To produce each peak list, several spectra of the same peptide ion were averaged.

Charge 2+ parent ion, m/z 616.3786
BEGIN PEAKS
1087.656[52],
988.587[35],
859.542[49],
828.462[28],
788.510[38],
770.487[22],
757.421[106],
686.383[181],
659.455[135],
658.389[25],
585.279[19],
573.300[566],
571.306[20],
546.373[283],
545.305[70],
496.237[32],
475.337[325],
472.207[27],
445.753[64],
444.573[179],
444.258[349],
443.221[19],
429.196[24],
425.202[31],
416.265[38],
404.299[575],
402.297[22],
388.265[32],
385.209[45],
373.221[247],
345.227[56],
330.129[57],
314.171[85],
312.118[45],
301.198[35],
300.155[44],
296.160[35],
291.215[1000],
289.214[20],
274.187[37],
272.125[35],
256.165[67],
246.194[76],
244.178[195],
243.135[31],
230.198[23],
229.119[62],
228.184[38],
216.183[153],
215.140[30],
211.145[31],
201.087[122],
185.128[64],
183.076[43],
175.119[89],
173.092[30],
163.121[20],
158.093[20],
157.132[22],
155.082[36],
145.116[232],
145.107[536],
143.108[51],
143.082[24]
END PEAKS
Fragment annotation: int. AA (143.082); intact tag (145.107); int. IA-CO (157.132); int. EA-CO (173.092); int. EA-H2O (183.076); int. IA (185.128); int. EA (201.087); int. EI-CO (215.140); a1 (216.183); int. EI (243.135); b1 (244.178); int. IAA (256.165); y1-NH3 (274.187); y1 (291.215); int. AEI-H2O (296.160); int. EAE-H2O (312.118); int. AEI (314.171); int. EAE (330.129); a2 (345.227); b2 (373.221); int. AEIA (385.209); y2 (404.299); a3 (416.265); int. EAEI (443.221); b3 (444.258); y3 (475.337); a4 (545.305); y4 (546.373); b4 (573.300); a5 (658.389); y5 (659.455); b5 (686.383); b6 (757.421); y6-H2O (770.487); b7 (828.462); y7 (859.542); y8 (988.587)
Candidates, best first:
* [iTRAQ4plex]-VEAEIAALK[iTRAQ4plex], 0.99
Calculated mass: 1230.7427 Da
Matched intensity: 81%
Backbone bonds with an ion: 8 of 8
Residues the ladder does not order: none

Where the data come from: This sample is of Arabidopsis thaliana origin. Tandem mass spectra were obtained by HCD.